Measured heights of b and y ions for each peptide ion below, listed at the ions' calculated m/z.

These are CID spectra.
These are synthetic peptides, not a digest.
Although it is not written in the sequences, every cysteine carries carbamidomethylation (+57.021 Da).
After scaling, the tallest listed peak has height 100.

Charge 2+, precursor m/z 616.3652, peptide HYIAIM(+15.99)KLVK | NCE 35
246.181 <7.2> [y2]
299.671 <1.4> [b5++]
301.130 <55.7> [b2]
359.265 <7.5> [y3]
373.189 <3.2> [b6++]
374.243 <2.5> [y6++]
409.762 <1.7> [y7++]
414.214 <16.2> [b3]
437.236 <1.4> [b7++]
466.304 <7.1> [y8++]
485.251 <15.1> [b4]
487.360 <9.0> [y4]
493.778 <21.6> [b8++]
543.312 <28.7> [b9++]
547.836 <36.7> [y9++]
598.335 <89.8> [b5]
634.396 <7.2> [y5]
745.370 <6.3> [b6]
747.480 <14.3> [y6]
818.517 <45.9> [y7]
873.465 <9.8> [b7]
931.601 <100.0> [y8]
986.549 <8.9> [b8]
1085.618 <19.2> [b9]
1094.664 <21.5> [y9]

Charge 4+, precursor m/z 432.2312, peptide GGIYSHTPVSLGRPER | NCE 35
175.119 <1.2> [y1]
186.443 <0.1> [y4+++]
201.111 <1.9> [y3++]
205.450 <0.3> [y5+++]
228.134 <31.5> [b3]
243.145 <0.2> [y6+++]
272.156 <1.1> [y7+++]
279.161 <0.3> [y4++]
304.162 <0.3> [y2]
305.179 <0.1> [y8+++]
307.672 <5.0> [y5++]
308.148 <5.0> [b6++]
337.530 <8.0> [y9+++]
358.672 <5.4> [b7++]
364.214 <3.3> [y6++]
371.212 <4.0> [y10+++]
391.198 <9.9> [b4]
401.214 <0.8> [y3]
407.198 <1.3> [b8++]
407.730 <28.2> [y7++]
416.898 <19.3> [y11+++]
445.909 <100.0> [y12+++]
456.732 <4.8> [b9++]
457.264 <8.8> [y8++]
478.230 <1.2> [b5]
505.791 <23.8> [y9++]
517.935 <1.3> [b15+++]
537.958 <43.8> [y14+++]
556.315 <4.4> [y10++]
556.790 <5.9> [b11++]
556.965 <5.9> [y15+++]
557.315 <5.9> [y4]
585.301 <0.4> [b12++]
614.337 <0.1> [y5]
615.289 <1.4> [b6]
624.844 <1.5> [y11++]
663.352 <0.9> [b13++]
668.360 <0.6> [y12++]
716.336 <1.4> [b7]
727.421 <0.1> [y6]
749.892 <0.6> [y13++]
776.399 <0.1> [b15++]
813.389 <0.1> [b8]
814.453 <0.1> [y7]
912.457 <0.3> [b9]
913.521 <0.1> [y8]
999.489 <0.1> [b10]

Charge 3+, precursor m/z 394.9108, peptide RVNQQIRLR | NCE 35
175.119 <57.8> [y1]
222.656 <4.0> [y3++]
249.643 <29.1> [b4++]
256.177 <30.2> [b2]
279.198 <10.7> [y4++]
288.203 <45.6> [y2]
313.672 <8.4> [b5++]
343.227 <9.9> [y5++]
370.214 <52.7> [b6++]
370.220 <52.7> [b3]
407.256 <6.3> [y6++]
444.304 <8.3> [y3]
448.265 <67.8> [b7++]
464.278 <45.8> [y7++]
498.278 <32.8> [b4]
504.807 <20.3> [b8++]
513.812 <100.0> [y8++]
557.388 <8.3> [y4]
626.337 <23.6> [b5]
685.447 <1.8> [y5]
739.421 <4.9> [b6]
813.505 <0.2> [y6]
927.548 <0.5> [y7]
1008.606 <0.4> [b8]
1026.617 <0.1> [y8]

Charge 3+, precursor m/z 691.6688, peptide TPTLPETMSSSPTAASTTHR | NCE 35
199.108 <0.5> [b2]
207.116 <0.1> [y3++]
300.155 <1.7> [b3]
301.156 <0.6> [y5++]
312.178 <1.4> [y2]
336.675 <0.3> [y6++]
372.193 <0.1> [y7++]
413.226 <10.9> [y3]
413.239 <10.9> [b4]
471.244 <7.1> [y9++]
510.292 <0.5> [b5]
514.273 <3.8> [y4]
514.760 <3.8> [y10++]
558.276 <4.0> [y11++]
601.305 <8.6> [y5]
601.792 <8.6> [y12++]
639.335 <2.0> [b6]
667.312 <3.0> [y13++]
672.342 <6.5> [y6]
740.383 <1.4> [b7]
743.379 <4.0> [y7]
782.357 <1.1> [y15++]
830.883 <100.0> [y16++]
844.427 <2.9> [y8]
871.423 <2.8> [b8]
937.949 <10.8> [y18++]
941.480 <8.6> [y9]
958.455 <0.9> [b9]
986.476 <0.7> [y19++]
1028.512 <1.7> [y10]
1045.487 <0.6> [b10]
1115.544 <1.4> [y11]
1132.519 <2.6> [b11]
1202.576 <0.6> [y12]
1229.572 <0.1> [b12]
1333.616 <0.3> [y13]
1401.657 <0.2> [b14]

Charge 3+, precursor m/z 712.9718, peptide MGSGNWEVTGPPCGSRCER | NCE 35
276.101 <1.7> [b3]
304.162 <0.5> [y2]
333.123 <1.2> [b4]
354.166 <1.2> [y5++]
382.677 <1.7> [y6++]
447.166 <5.1> [b5]
462.692 <2.0> [y7++]
464.192 <2.7> [y3]
511.219 <4.6> [y8++]
559.745 <34.1> [y9++]
588.256 <60.3> [y10++]
620.293 <3.0> [y4]
633.245 <9.3> [b6]
638.780 <82.6> [y11++]
688.314 <66.7> [y12++]
707.325 <16.0> [y5]
752.835 <100.0> [y13++]
762.288 <6.7> [b7]
764.347 <1.1> [y6]
861.356 <7.1> [b8]
924.377 <3.0> [y7]
962.404 <7.8> [b9]
981.898 <6.0> [b18++]
1003.434 <67.0> [y18++]
1019.425 <5.2> [b10]
1021.430 <2.6> [y8]
1116.478 <0.2> [b11]
1118.483 <0.4> [y9]
1175.504 <0.6> [y10]
1213.531 <2.0> [b12]
1276.552 <0.3> [y11]
1430.583 <0.2> [b14]

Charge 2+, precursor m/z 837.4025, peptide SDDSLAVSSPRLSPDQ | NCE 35
262.103 <0.6> [y2]
318.093 <2.1> [b3]
359.156 <13.5> [y3]
405.125 <1.2> [b4]
446.188 <4.3> [y4]
450.233 <0.1> [y8++]
493.749 <0.1> [y9++]
518.209 <4.6> [b5]
543.283 <1.0> [y10++]
558.270 <0.1> [b11++]
559.272 <1.0> [y5]
578.801 <0.2> [y11++]
589.246 <13.3> [b6]
635.344 <0.4> [y12++]
658.328 <3.1> [b13++]
678.859 <0.7> [y13++]
688.315 <29.1> [b7]
706.854 <0.5> [b14++]
715.373 <1.3> [y6]
736.373 <0.5> [y14++]
764.368 <4.0> [b15++]
775.347 <15.8> [b8]
793.886 <0.2> [y15++]
812.426 <45.5> [y7]
862.379 <6.8> [b9]
899.458 <47.6> [y8]
959.432 <0.2> [b10]
986.490 <100.0> [y9]
1085.559 <33.8> [y10]
1115.533 <3.3> [b11]
1156.596 <24.5> [y11]
1228.617 <8.7> [b12]
1269.680 <1.8> [y12]
1315.649 <34.2> [b13]
1356.712 <0.4> [y13]
1412.702 <0.1> [b14]
1471.739 <0.1> [y14]
1527.729 <2.7> [b15]